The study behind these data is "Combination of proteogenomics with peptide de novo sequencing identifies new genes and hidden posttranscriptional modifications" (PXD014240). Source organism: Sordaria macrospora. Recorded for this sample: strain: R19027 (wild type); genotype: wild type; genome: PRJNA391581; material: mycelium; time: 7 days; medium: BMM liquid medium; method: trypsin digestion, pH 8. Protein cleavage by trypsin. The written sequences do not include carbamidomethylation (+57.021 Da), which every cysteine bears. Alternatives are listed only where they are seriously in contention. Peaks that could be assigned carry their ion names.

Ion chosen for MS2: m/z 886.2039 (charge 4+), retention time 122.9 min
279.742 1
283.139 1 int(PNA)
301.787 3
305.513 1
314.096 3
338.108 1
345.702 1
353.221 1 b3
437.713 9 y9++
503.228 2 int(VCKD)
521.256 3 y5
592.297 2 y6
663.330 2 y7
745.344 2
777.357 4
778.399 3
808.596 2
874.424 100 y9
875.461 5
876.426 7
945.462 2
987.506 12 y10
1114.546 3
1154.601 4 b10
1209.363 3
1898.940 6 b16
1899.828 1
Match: (-17.03)-QKIETELETVCKDVLEVLDESLIPNAATGESK
How sure: 0.90
Modified residues: cyclisation to pyroglutamate on the N-terminus
Calculated mass: 3540.7757 Da
Error: +3.1 ppm
Share of listed intensity explained: 76%
Cleavages seen: 8 of 31
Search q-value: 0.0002
Protein: 14-3-3 domain-containing protein (SMACR_04577, A0A8S9A2I6)
Location: 67-98
Organism: Sordaria macrospora
Stretches of unproven order: Q1-I3, E4-V10, C11-E16, V17-L22, P24-N25, T28-K32